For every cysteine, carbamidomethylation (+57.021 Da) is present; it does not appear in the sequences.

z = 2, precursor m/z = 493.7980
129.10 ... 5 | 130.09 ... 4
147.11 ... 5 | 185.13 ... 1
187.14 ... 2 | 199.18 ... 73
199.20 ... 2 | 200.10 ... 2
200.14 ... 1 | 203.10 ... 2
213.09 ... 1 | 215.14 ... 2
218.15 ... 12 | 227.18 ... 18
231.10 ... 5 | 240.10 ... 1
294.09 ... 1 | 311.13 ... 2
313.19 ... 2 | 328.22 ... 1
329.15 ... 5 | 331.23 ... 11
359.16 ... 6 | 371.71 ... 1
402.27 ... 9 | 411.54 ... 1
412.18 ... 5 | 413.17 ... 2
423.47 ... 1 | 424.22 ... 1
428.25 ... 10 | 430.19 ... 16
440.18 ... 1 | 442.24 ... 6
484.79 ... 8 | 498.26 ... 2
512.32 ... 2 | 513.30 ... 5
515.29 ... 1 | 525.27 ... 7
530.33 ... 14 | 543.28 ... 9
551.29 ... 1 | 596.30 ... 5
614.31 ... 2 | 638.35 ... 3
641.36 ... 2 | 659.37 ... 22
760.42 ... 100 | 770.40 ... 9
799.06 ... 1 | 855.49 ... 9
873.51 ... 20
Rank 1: LLTEQALAK
Chance of being right: 0.99
Chemical formula: C44H79N11O14
Calculated monoisotopic mass: 985.5808 Da
Precursor mass error: +0.7 ppm
Matched intensity: 86%
Taxon: Homo sapiens
Precursor neutral mass: 985.581 Da
Stretches of unproven order: none
Fragment ions:
129.10 ... 5 y_1-H2O+ | 130.09 ... 4 y_1-NH3+
147.11 ... 5 y_1+ | 185.13 ... 1 AL internal
187.14 ... 2 LT-CO internal | 199.18 ... 73 a_2+
199.20 ... 2 ? | 200.10 ... 2 QA internal
200.14 ... 1 y_2-H2O+ | 203.10 ... 2 TE-CO internal
213.09 ... 1 TE-H2O internal | 215.14 ... 2 LT internal
218.15 ... 12 y_2+ | 227.18 ... 18 b_2+
231.10 ... 5 TE internal | 240.10 ... 1 ?
294.09 ... 1 ? | 311.13 ... 2 EQA-H2O internal
313.19 ... 2 QAL internal | 328.22 ... 1 b_3+
329.15 ... 5 EQA internal | 331.23 ... 11 y_3+
359.16 ... 6 TEQ internal | 371.71 ... 1 y_7-H2O++
402.27 ... 9 y_4+ | 411.54 ... 1 ?
412.18 ... 5 ? | 413.17 ... 2 ?
423.47 ... 1 ? | 424.22 ... 1 ?
428.25 ... 10 y_8-H2O++ | 430.19 ... 16 TEQA internal
440.18 ... 1 ? | 442.24 ... 6 ?
484.79 ... 8 precursor-H2O++ | 498.26 ... 2 ?
512.32 ... 2 ? | 513.30 ... 5 y_5-NH3+
515.29 ... 1 ? | 525.27 ... 7 ?
530.33 ... 14 y_5+ | 543.28 ... 9 ?
551.29 ... 1 ? | 596.30 ... 5 ?
614.31 ... 2 ? | 638.35 ... 3 b_6-H2O+
641.36 ... 2 y_6-H2O+ | 659.37 ... 22 y_6+
760.42 ... 100 y_7+ | 770.40 ... 9 ?
799.06 ... 1 ? | 855.49 ... 9 y_8-H2O+
873.51 ... 20 y_8+

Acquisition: In terms of species, the sample is from Homo sapiens. MS/MS fragmentation: HCD.